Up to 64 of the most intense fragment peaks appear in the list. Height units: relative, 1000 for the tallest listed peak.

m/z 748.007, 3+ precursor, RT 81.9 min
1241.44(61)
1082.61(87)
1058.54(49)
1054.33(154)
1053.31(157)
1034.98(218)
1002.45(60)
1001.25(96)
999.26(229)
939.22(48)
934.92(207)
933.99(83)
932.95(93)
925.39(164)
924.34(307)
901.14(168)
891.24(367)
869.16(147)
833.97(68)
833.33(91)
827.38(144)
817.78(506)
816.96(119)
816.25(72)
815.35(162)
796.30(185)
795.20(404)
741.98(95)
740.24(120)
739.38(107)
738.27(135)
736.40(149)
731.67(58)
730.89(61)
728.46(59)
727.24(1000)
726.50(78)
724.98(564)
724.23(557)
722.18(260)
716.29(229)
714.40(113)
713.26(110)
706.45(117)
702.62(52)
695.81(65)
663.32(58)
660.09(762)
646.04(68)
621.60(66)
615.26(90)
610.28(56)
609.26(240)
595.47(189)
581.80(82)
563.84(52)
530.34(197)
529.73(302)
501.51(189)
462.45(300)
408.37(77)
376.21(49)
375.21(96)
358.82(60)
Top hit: [+229.1629]-HWYVGEGMEEGEFSEAR
P(correct): 99%
Marked peaks: 375.21 is y3, 609.26 is y5, 738.27 is y6, 795.20 is y7, 924.34 is y8, 1053.31 is y9, 1241.44 is y11, 714.40 is y13^2, 716.29 is b3, 358.82 is b3^2, 815.35 is b4, 408.37 is b4^2, 1058.54 is b7, 529.73 is b7^2, 595.47 is b8^2, 660.09 is b9^2, 724.23 is b10^2, 817.78 is b12^2, 891.24 is b13^2, 999.26 is b15^2, 741.98 is p-H2O^3, 610.28 is y5 M+1, 796.30 is y7 M+1, 816.25 is b4 M+1, 925.39 is y8 M+1

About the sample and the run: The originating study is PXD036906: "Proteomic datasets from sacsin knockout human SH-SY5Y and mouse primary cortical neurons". The specimen is from Mus musculus. Digest: trypsin. Note that fragmentation was by CID. Fragment masses are of low resolution, good to about 0.5 m/z.